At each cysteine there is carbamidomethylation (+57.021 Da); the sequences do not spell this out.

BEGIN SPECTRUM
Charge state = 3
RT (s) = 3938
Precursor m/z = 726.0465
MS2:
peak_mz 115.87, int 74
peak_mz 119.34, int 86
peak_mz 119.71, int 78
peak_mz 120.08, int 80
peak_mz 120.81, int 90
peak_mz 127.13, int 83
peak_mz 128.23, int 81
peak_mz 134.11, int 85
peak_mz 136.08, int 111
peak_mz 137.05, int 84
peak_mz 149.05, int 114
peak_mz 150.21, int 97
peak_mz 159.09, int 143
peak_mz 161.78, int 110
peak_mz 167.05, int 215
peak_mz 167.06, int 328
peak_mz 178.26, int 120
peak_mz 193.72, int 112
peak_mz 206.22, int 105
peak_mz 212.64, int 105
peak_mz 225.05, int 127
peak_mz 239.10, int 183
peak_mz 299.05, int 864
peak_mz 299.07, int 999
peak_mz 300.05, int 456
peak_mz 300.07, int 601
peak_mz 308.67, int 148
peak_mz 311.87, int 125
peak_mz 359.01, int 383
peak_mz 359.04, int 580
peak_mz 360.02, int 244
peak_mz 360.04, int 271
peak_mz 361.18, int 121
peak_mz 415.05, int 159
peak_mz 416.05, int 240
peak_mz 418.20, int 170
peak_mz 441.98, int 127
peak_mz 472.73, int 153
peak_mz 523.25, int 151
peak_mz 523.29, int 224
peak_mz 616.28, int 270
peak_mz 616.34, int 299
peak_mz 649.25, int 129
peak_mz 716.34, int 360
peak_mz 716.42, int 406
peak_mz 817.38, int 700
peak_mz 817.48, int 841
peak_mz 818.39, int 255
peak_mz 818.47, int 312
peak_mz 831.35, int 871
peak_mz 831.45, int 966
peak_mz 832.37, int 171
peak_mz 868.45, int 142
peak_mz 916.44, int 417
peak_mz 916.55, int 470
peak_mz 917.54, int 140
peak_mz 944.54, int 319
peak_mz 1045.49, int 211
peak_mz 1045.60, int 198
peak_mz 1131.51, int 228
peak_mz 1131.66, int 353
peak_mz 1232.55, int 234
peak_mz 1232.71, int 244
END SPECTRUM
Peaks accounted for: 361.18 (y2 +WR), 418.20 (y3 +G), 716.42 (y6 +GQI), 359.01 (y6^2+), 817.48 (y7 +T), 916.55 (y8 +V), 1131.66 (y10 +SQ), 1232.71 (y11 +T), 115.87 (b2^2+ +TK), 616.34 (b5 +EEQ), 308.67 (b5^2+), 831.45 (b7 +SQ), 944.54 (b8 +I), 472.73 (b8^2+), 1045.49 (b9 +T), 523.25 (b9^2+ or y9^2+), 159.09 (imm(W)), 818.39 (y7 iso1), 832.37 (b7 iso1), 917.54 (y8 iso1)
First choice: TKEEQSQITSQVTGQIGWR
Confidence in the match: 0.90
Alternatives: none in contention
Modifications: none | Chemical formula: C92H150N28O33 | Mass error: +11.8 ppm | Intensity explained: 35% | Cleavages seen: 10 of 18 | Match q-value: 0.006 | Source protein: AP-2 complex subunit mu (AP2M1, Q96CW1) | Order taken from the database: T1-K2, E3-Q5, S6-Q7, S10-Q11, G14-I16, W18-R19

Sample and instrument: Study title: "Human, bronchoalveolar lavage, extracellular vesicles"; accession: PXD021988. The sample is from Homo sapiens. Conditions of this sample: material: bronchoalveolar lavage fluid; extract: large extracellular vesicles; clinical group: non-lung cancer control. Digestion of the proteins employed trypsin. The instrument was Orbitrap Fusion Lumos. Fragments were measured at unit resolution, so match them within 0.5 m/z.